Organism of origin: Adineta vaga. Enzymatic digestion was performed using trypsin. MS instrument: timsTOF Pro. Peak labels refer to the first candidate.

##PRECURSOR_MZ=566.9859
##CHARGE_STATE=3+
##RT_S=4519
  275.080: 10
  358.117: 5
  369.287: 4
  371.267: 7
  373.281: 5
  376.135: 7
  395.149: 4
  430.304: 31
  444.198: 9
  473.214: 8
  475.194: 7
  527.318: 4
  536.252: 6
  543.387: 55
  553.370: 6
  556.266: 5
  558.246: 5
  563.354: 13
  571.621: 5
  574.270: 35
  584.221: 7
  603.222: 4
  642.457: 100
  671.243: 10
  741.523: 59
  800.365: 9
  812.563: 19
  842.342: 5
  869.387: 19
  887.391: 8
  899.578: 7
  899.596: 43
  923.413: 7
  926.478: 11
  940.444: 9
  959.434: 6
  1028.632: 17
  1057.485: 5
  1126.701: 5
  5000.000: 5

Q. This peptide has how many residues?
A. Residue count: 16.

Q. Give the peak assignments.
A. y3 373.28; y4 430.30; y5 543.39; y6 642.46; y7 741.52; y7(2+) 371.27; y8 812.56; y9 899.60; y10 1028.63; y11(2+) 563.35; b4 473.21; b5 574.27; b7 800.37; b8 887.39; b10 1057.49; b8-H2O 869.39; internal-C[+57.0215]N 275.08

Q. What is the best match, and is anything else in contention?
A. {"VVC[+57.0215]NTPESAVVLGLLK": "confident, 99%"}

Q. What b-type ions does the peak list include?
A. b4, b5, b7, b8 and b10.

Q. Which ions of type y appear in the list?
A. y3, y4, y5, y6, y7, y8, y9, y10 and y11.

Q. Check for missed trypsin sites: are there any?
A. There are none.